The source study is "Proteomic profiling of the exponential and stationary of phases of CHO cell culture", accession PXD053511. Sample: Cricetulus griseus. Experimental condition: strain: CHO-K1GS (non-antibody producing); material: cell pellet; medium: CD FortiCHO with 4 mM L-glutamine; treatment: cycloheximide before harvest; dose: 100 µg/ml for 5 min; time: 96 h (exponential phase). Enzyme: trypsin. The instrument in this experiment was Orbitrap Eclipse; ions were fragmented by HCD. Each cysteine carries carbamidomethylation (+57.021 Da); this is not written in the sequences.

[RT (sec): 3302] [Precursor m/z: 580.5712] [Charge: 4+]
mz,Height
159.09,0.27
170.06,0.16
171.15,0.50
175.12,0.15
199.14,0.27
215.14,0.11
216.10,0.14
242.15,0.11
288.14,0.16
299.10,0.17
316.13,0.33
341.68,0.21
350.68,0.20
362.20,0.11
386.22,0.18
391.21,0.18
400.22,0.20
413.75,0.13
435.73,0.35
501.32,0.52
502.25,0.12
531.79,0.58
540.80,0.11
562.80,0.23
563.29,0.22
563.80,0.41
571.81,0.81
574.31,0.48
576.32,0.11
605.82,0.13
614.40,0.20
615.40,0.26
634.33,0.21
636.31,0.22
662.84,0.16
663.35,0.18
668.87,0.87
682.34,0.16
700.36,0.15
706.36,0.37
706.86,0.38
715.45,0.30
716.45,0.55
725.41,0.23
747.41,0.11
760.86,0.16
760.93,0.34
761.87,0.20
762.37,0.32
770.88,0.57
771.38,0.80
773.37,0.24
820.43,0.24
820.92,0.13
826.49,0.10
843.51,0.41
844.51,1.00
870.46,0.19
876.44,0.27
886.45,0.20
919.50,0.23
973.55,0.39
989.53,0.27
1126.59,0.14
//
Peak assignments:
362.20: y3
876.44: y8
989.53: y9
1126.59: y10
563.80: y10(2+)
668.87: y12(2+)
725.41: y13(2+)
760.93: y14(2+)
502.25: b5
700.36: b7
350.68: b7(2+)
400.22: b8(2+)
870.46: b9
435.73: b9(2+)
540.80: b11(2+)
682.34: b7-H2O
341.68: b7-H2O(2+)
391.21: b8-H2O(2+)
576.32: parent-NH3(4+)
663.35: internal PIHLDS
Sequences that fit:
1. GIHHGPTVALPIHLDSAQLSQK, probability 99%
Molecular formula: C103H167N31O30 | Monoisotopic mass: 2318.2495 Da | Precursor mass error: +2.7 ppm | Cleavages seen: 10 of 21 | Precursor neutral mass: 2318.256 Da
Probable second peptide in the scan: WEQTLGAVVR, charge 2, m/z 579.82; its peaks: y1 175.12, b2 316.13, y5 501.32, y6 614.40, y7 715.45, y8 843.51